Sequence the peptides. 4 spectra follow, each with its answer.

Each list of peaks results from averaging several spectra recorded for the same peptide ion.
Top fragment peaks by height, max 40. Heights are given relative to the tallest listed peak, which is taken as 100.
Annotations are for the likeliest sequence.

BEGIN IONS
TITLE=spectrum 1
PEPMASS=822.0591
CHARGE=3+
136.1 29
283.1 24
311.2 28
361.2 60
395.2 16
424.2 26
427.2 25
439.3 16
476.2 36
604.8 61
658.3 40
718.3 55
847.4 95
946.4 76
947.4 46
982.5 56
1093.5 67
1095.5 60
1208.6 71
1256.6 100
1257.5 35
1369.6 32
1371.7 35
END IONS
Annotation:
y3 +GER 361.2
y4 +D 476.2
y6 +NQ 718.3
y7 +E 847.4
y7 2+ 424.2
y8 +V 946.4
y9 +F 1093.5
y10 +Y 1256.6
y11 +I 1369.6
b6 658.3
b9 +PVQ 982.5
b10 +L 1095.5
b11 +I 1208.6
b11 2+ 604.8
b12 +Y 1371.7
b3-NH3 283.1
immonium Y 136.1
y8 iso1 947.4
y10 iso1 1257.5
Possible sequences:
* LEGEDNPVQLIYFVENQDGER - firm, 99%
Formula: C107H162N28O39
Share of listed intensity explained: 92%

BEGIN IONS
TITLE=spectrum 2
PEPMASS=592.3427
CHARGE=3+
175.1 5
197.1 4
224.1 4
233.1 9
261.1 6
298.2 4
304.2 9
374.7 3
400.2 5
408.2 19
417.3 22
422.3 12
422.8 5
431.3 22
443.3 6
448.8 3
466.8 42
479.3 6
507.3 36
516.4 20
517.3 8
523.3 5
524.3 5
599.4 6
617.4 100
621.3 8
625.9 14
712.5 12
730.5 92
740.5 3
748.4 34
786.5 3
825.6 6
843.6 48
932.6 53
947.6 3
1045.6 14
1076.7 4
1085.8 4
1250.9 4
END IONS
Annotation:
y1 +R 175.1
y2 +E 304.2
y3 +L 417.3
y4 +V 516.4
y5 +T 617.4
y6 +L 730.5
y7 +L 843.6
b2 +M[Oxidation]I 261.1
b3 +F 408.2
b4 +V 507.3
b7 +PGS 748.4
b7 2+ 374.7
b8 2+ +I 431.3
b9 +A 932.6
b9 2+ 466.8
b10 +L 1045.6
b10 2+ 523.3
y3-NH3 400.2
y5-H2O 599.4
y6-H2O 712.5
y7-H2O 825.6
y8-H2O 2+ 448.8
y12-H2O 1250.9
y12-H2O 2+ 625.9
b12-H2O 2+ 621.3
a2 233.1
a4 479.3
y7 2+ or b8-H2O 2+ 422.3
y4 iso1 517.3
Possible sequences:
* M[Oxidation]IFVPGSIALLTVLER - firm, 99%
Formula: C82H139N19O22S
Share of listed intensity explained: 93%

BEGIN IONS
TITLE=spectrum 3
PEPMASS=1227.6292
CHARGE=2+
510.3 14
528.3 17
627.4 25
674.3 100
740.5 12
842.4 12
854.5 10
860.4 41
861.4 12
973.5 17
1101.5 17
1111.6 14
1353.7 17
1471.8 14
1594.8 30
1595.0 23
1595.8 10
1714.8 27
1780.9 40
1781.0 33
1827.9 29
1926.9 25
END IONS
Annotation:
y6 674.3
y7 +W 860.4
y8 +L 973.5
y9 +Q 1101.5
y12 +QEL 1471.8
y14 +NE 1714.8
y15 +L 1827.9
y16 +V 1926.9
b6 528.3
b7 +V 627.4
b8 +L 740.5
b9 +N 854.5
b11 +EQ 1111.6
b13 +EL 1353.7
b15 +QL 1594.8
b16 +W 1780.9
y7-H2O 842.4
b6-H2O 510.3
y7 iso1 861.4
Possible sequences:
* TAGAQVVLNEQELQLWPSDLDK - good, 90%
Formula: C108H172N28O37
Share of listed intensity explained: 88%

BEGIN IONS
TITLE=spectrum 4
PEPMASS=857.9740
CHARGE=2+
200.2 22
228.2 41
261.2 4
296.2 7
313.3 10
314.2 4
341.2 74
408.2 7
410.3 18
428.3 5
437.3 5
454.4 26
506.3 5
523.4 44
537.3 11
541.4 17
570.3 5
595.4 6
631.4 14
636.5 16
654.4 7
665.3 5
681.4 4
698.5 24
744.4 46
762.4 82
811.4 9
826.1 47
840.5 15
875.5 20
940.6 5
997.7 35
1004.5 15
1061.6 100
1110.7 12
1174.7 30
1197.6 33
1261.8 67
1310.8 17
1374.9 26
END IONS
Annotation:
y2 +NK 261.2
y3 +M[Oxidation] 408.2
y4 +E 537.3
y5 +K 665.3
y6 +P 762.4
y7 +L 875.5
y8 +E 1004.5
y9 +G 1061.6
y10 +I 1174.7
y11 +S 1261.8
y11 2+ 631.4
y12 +L 1374.9
b2 +NI 228.2
b3 +L 341.2
b4 +L 454.4
b5 +S 541.4
b6 +I 654.4
b8 +GE 840.5
b4-NH3 437.3
b5-H2O 523.4
b6-H2O 636.5
a2 200.2
a3 313.3
y13 2+ or y6-H2O 744.4
Possible sequences:
* NILLSIGELPKEM[Oxidation]NK - firm, 99%
Formula: C75H131N19O24S
Share of listed intensity explained: 75%

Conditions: Sample source (organism): Rattus norvegicus. Spectra were acquired by CID fragmentation. Fragment m/z values are accurate only to about 0.5.